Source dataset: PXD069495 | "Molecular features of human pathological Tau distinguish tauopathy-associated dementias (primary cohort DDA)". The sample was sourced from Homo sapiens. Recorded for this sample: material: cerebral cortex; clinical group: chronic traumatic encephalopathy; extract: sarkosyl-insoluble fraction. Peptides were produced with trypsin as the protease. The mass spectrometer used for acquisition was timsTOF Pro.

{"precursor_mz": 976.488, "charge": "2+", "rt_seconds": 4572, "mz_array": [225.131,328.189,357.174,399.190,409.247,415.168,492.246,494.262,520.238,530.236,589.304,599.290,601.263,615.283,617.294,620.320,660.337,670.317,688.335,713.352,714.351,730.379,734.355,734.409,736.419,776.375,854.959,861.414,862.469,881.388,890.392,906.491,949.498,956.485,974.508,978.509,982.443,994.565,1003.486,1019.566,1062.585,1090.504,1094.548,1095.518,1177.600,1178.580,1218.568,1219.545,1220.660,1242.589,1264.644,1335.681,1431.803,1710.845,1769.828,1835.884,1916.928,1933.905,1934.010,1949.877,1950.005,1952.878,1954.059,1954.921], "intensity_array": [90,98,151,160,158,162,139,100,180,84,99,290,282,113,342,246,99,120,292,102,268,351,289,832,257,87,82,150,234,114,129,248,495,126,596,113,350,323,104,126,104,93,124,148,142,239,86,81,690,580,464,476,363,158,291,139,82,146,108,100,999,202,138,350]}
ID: ELC(pam)SLASDLSQPDLVYK, probability 99%
Modifications: propionamide on C3
Elemental formula: C85H138N20O30S
Explained intensity: 31%
Bond coverage: 8 of 16
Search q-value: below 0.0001
Organism: Homo sapiens
Observed mass: 1950.961 Da
Order taken from the database: E1-L5, P12-L14, V15-K17
Fragment annotation: 409.247 is y3 +VYK | 734.409 is y6 +PDL | 862.469 is y7 +Q | 949.498 is y8 +S | 1062.585 is y9 +L | 1177.600 is y10 +D | 589.304 is y10^2 | 1264.644 is y11 +S | 1335.681 is y12 +A | 617.294 is b5 | 688.335 is b6 +A | 890.392 is b8 +SD | 1003.486 is b9 +L | 1090.504 is b10 +S | 1218.568 is b11 +Q | 599.290 is b5-H2O | 670.317 is b6-H2O | 660.337 is a6 | 328.189 is DLV internal